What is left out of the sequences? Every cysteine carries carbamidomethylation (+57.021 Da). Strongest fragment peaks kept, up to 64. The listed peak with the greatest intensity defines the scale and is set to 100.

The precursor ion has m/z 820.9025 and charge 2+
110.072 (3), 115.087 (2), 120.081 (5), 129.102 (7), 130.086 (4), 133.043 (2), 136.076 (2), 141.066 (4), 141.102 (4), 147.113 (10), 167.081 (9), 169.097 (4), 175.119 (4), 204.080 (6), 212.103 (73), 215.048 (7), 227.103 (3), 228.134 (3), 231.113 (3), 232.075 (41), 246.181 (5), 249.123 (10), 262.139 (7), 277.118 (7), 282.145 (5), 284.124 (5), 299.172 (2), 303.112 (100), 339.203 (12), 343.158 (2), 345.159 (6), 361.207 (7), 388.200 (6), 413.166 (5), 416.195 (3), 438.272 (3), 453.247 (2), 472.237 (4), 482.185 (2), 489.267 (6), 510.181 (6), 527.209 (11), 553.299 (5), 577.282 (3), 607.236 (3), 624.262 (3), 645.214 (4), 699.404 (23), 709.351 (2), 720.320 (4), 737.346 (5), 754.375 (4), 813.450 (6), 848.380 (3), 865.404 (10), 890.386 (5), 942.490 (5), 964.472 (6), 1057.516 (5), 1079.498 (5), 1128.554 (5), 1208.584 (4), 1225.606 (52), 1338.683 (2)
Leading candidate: ACALPADENPLQVDK - 99%
Chemical formula: C69H113N19O25S
Theoretical neutral mass: 1639.7876 Da
Bonds covered: 12 of 14
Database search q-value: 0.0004
Protein's organism: Spodoptera frugiperda
Neutral mass: 1639.790 Da
Residues the ladder does not order: A1-C2, P10-L11
Peaks accounted for:
m/z 129.102: y1-18
m/z 130.086: y1-17
m/z 133.043: immonium C(cam)
m/z 141.102: internal PA-28
m/z 147.113: y1
m/z 169.097: internal PA
m/z 204.080: a2
m/z 212.103: internal NP
m/z 228.134: internal QV
m/z 232.075: b2
m/z 262.139: y2
m/z 284.124: internal PAD
m/z 303.112: b3
m/z 339.203: internal PLQ
m/z 345.159: internal CAL
m/z 361.207: y3
m/z 388.200: a4
m/z 413.166: internal PADE
m/z 416.195: b4
m/z 438.272: internal PLQV
m/z 453.247: internal NPLQ
m/z 472.237: y4-17
m/z 489.267: y4
m/z 527.209: internal PADEN
m/z 553.299: internal PLQVD
m/z 624.262: internal PADENP
m/z 699.404: y6
m/z 813.450: y7
m/z 942.490: y8
m/z 1057.516: y9
m/z 1128.554: y10
m/z 1208.584: y11-17
m/z 1225.606: y11
m/z 1338.683: y12

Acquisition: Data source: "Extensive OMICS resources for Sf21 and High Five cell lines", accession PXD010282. Organisms in this study: Spodoptera frugiperda and Trichoplusia ni. Recorded for this sample: strain: Sf21; material: cells; extract: tryptic peptides, high pH reversed-phase prefractionated; method: MaxQuant Andromeda peak list, HCD FTMS. Digestion: trypsin. Charge deconvolution was applied to those fragments whose charge was readable.